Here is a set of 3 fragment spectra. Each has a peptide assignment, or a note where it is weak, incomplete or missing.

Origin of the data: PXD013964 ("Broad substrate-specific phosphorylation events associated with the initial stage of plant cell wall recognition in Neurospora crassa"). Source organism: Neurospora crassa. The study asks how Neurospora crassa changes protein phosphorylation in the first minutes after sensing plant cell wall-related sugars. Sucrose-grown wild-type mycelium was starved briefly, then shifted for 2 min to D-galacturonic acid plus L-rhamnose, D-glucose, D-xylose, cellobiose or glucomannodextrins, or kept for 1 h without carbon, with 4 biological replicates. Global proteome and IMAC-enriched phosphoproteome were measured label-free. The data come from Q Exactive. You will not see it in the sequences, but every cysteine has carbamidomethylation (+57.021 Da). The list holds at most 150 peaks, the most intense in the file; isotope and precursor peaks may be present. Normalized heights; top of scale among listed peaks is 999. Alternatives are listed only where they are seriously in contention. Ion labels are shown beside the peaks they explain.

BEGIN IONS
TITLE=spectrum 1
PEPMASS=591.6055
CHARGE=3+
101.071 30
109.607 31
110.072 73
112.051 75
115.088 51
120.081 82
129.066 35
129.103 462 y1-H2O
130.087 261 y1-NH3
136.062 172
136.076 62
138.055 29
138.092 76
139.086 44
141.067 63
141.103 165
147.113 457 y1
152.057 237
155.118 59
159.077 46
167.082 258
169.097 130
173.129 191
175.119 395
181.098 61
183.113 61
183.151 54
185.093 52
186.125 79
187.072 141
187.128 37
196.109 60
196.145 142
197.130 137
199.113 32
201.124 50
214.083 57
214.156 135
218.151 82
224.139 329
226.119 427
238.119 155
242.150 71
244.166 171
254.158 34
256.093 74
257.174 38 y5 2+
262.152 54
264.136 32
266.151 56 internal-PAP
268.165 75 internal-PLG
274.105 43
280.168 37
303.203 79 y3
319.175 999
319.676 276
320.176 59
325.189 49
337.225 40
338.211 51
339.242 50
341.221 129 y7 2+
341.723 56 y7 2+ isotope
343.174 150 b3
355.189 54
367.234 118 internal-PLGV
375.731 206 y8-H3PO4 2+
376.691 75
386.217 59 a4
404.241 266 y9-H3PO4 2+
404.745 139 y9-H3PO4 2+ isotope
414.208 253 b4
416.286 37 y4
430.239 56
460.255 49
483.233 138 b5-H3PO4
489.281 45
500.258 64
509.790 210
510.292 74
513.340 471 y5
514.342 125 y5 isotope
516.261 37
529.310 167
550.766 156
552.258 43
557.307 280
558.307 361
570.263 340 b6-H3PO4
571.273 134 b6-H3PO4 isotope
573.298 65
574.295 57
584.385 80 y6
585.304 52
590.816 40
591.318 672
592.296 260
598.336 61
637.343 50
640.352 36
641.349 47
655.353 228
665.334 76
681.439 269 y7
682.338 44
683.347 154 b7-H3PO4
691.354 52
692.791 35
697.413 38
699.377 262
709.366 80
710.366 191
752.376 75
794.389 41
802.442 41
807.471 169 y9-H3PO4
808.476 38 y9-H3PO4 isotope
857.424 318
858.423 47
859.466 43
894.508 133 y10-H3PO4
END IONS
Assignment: RGEAS(+79.97)SISGS(+79.97)PAPLGVK, probability 0.55; else RGEASS(+79.97)ISGS(+79.97)PAPLGVK, probability 0.40

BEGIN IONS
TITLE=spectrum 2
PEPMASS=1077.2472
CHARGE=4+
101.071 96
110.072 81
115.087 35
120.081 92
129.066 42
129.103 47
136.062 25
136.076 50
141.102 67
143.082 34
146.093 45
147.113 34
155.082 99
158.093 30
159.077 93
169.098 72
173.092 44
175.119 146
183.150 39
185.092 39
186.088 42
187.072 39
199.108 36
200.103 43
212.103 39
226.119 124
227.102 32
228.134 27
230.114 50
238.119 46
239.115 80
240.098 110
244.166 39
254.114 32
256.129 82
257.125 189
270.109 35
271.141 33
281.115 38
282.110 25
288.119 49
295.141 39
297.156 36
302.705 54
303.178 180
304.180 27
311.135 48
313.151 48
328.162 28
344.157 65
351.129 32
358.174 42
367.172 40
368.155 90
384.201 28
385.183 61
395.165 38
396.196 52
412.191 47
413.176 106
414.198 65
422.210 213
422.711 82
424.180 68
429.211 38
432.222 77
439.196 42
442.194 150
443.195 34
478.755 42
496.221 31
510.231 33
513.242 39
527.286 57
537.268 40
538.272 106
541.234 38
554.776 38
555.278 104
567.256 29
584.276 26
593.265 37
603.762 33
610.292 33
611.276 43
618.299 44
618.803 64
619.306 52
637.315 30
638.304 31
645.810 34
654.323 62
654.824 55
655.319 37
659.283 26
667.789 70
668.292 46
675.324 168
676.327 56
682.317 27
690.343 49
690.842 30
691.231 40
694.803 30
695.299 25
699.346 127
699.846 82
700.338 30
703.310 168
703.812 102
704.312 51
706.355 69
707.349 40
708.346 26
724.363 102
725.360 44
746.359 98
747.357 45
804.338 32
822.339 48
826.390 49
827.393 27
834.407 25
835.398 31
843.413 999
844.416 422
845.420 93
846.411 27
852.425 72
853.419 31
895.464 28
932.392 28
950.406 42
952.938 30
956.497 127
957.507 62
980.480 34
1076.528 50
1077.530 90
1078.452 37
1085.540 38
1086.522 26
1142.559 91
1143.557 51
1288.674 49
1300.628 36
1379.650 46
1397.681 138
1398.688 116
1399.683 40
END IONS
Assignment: none found

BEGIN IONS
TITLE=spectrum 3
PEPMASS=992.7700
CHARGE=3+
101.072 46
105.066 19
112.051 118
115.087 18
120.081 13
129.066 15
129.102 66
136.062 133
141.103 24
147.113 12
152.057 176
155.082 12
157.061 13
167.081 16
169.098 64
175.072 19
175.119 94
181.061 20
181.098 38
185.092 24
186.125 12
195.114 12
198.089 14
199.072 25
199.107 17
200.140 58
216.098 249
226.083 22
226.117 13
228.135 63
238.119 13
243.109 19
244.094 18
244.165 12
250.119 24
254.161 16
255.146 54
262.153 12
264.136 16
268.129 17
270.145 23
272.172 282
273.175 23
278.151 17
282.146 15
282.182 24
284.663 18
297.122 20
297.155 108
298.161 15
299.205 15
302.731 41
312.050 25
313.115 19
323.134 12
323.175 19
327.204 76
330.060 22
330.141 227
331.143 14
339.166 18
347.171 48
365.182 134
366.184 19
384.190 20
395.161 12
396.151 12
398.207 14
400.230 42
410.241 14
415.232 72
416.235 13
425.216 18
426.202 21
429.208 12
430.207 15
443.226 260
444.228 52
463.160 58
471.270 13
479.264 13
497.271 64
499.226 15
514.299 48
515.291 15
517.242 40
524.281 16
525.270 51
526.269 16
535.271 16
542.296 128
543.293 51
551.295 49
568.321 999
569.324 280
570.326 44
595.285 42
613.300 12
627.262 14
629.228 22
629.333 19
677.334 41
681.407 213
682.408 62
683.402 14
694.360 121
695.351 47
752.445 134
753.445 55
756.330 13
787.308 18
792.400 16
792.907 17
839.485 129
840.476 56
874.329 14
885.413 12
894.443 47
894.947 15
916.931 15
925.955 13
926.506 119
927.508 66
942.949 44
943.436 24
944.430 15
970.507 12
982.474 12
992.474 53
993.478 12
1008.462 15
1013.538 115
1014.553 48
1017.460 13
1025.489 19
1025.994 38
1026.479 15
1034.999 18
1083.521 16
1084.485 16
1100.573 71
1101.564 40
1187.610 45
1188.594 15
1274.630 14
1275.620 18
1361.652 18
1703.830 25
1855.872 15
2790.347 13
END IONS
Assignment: none found